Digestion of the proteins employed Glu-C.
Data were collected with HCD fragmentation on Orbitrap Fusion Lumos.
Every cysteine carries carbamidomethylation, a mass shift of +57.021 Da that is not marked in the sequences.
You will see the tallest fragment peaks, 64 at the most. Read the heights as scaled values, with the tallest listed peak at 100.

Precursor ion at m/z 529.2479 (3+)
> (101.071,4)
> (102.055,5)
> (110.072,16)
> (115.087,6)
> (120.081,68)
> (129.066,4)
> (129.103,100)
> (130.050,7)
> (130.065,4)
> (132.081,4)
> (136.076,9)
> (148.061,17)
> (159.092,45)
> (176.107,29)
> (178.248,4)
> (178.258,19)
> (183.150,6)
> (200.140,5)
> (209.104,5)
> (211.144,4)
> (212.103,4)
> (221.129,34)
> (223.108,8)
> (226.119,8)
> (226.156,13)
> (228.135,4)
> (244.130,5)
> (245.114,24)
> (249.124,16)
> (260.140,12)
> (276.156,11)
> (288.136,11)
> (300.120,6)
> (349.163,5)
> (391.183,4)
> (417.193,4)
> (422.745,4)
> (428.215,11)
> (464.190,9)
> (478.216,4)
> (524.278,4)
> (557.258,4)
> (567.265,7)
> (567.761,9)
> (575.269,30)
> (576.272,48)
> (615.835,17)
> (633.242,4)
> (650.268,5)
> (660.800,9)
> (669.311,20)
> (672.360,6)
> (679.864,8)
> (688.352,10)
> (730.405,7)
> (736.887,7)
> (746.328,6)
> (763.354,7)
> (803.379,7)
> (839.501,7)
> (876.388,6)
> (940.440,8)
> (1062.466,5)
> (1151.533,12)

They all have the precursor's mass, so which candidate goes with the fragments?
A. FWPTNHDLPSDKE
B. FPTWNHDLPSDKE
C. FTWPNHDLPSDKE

Answer: C, FTWPNHDLPSDKE. Matched b and y ions per candidate: 9 for A, 9 for B and 13 for C.

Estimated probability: 0.99
Peak annotations: 148.061 -> y1; 276.156 -> y2; 391.183 -> y3; 478.216 -> y4; 575.269 -> y5; 288.136 -> y5^2; 688.352 -> y6; 803.379 -> y7; 940.440 -> y8; 1151.533 -> y10; 576.272 -> y10^2; 669.311 -> y11^2; 249.124 -> b2; 130.050 -> y1-18; 557.258 -> y5-18; 567.265 -> y10-18^2; 567.761 -> y10-17^2; 660.800 -> y11-17^2; 417.193 -> b3-18; 221.129 -> a2; 183.150 -> LP-28 internal; 211.144 -> LP internal; 212.103 -> PN internal; 244.130 -> DK internal; 300.120 -> PSD internal; 349.163 -> PNH internal; 428.215 -> PSDK internal; 464.190 -> PNHD internal; 102.055 -> immonium E; 110.072 -> immonium H; 120.081 -> immonium F; 159.092 -> immonium W